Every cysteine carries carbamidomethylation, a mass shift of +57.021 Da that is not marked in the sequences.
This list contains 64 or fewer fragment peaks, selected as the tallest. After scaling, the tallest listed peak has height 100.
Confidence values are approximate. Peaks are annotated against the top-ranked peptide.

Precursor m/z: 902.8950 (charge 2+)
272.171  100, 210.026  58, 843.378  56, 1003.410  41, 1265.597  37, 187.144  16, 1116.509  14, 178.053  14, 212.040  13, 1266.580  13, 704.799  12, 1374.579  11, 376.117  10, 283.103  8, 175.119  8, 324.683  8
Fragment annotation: {"175.119": "y1 +R", "272.171": "y2 +P", "843.378": "y7", "1003.410": "y8 +C", "1374.579": "y11 +EEL", "187.144": "a2"}
Rank 1: TLSEEELCPQCADPR
Certainty: good
Competing matches: none found
Modifications: only the fixed ones
Elemental formula: C72H117N21O29S2
Calculated mass: 1803.7767 Da
Error: -0.7 ppm
Bonds covered: 5 of 14
From protein: Recombination protein RecR (recR, Q9I3H9)
Location: 62-76
Order taken from the database: T1-E4, E5-L7, P9-D13

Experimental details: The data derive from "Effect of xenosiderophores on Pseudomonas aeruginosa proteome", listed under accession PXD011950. Sample from Pseudomonas aeruginosa PAO1. Sample conditions: strain: PAO1; material: cell lysate; medium: iron-starvation medium. Protease used: trypsin. Mass spectrometer used: Q Exactive.